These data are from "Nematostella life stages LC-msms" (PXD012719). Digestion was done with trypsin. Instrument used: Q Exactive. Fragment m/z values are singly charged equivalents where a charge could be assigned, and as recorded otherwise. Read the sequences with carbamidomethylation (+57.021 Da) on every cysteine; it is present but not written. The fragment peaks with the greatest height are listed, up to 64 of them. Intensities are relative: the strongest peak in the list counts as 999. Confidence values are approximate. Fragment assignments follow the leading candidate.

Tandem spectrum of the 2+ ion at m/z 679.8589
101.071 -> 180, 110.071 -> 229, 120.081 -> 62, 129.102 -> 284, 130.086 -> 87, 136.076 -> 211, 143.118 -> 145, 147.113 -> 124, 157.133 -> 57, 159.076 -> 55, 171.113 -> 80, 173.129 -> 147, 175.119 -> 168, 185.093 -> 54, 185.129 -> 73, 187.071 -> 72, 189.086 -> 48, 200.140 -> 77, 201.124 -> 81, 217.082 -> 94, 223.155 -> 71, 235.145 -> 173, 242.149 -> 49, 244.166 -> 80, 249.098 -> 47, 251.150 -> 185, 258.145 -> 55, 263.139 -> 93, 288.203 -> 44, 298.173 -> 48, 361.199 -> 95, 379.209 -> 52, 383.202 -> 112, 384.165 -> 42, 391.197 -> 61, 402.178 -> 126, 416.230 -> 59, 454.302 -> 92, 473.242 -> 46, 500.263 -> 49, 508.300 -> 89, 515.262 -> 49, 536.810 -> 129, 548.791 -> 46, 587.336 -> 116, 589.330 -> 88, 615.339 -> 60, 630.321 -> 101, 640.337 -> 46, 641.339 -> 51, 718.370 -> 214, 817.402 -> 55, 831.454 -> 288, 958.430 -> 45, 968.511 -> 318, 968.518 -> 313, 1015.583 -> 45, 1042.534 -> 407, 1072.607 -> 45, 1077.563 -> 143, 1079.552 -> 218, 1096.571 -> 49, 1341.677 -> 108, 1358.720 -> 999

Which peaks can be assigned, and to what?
[(175.119, "y1 +R"), (589.330, "y5"), (718.370, "y6 +E"), (831.454, "y7 +L"), (416.230, "y7 2+"), (968.518, "y8 +H"), (1096.571, "y9 +Q"), (548.791, "y9 2+"), (630.321, "y10 2+ +Y"), (263.139, "b2 +VY"), (391.197, "b3 +Q"), (641.339, "b5 +HL"), (1079.552, "y9-NH3"), (235.145, "a2"), (379.209, "int(QHL)"), (101.071, "Imm-Q"), (110.071, "Imm-H"), (136.076, "Imm-Y")]

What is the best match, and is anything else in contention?
VYQHLESLVDR (confident, 99%)

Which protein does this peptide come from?
Uncharacterized protein (NEMVEDRAFT_v1g237769, A7RF14), residues 345 to 355 (other genes whose proteins hold it: 1).

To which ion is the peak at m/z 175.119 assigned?
Peak m/z 175.119 -> y1: the last residue (R), charge 1+.